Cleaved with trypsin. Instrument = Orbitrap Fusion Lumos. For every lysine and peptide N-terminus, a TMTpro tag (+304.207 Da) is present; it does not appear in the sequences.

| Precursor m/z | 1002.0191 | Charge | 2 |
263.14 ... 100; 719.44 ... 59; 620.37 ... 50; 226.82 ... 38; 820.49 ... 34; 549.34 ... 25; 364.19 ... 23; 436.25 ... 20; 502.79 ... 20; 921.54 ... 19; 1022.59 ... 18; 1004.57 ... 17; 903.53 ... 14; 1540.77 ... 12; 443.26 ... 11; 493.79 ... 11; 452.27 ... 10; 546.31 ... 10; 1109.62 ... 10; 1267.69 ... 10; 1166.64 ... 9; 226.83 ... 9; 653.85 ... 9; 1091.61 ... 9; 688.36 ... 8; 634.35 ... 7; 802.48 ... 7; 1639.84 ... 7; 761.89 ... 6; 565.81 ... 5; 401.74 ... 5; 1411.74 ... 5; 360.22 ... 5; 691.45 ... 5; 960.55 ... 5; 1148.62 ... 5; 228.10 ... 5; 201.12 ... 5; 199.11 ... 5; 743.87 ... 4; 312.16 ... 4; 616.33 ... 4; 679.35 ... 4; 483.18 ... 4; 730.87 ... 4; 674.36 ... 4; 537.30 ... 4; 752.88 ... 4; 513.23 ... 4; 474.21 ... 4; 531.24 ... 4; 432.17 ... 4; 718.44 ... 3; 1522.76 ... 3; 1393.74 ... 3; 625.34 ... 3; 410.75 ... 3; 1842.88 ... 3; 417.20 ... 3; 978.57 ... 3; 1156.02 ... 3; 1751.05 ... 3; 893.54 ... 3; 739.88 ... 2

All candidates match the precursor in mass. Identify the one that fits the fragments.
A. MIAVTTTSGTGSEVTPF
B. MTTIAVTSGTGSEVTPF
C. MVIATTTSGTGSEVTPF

The answer is MIAVTTTSGTGSEVTPF, option A.

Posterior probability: 0.99
Peak identities:
m/z 263.14: y2 +PF
m/z 364.19: y3 +T
m/z 436.25: b1 +M
m/z 549.34: b2 +I
m/z 620.37: b3 +A
m/z 719.44: b4 +V
m/z 820.49: b5 +T
m/z 921.54: b6 +T
m/z 1022.59: b7 +T
m/z 1109.62: b8 +S
m/z 1166.64: b9 +G
m/z 1267.69: b10 +T
m/z 1411.74: b12 +GS
m/z 1540.77: b13 +E
m/z 1639.84: b14 +V
m/z 802.48: b5-18
m/z 903.53: b6-18
m/z 1004.57: b7-18
m/z 1091.61: b8-18
m/z 1148.62: b9-18
m/z 1522.76: b13-18
m/z 691.45: a4
m/z 893.54: a6
m/z 199.11: int TP
m/z 201.12: int VT
m/z 417.20: int SEVT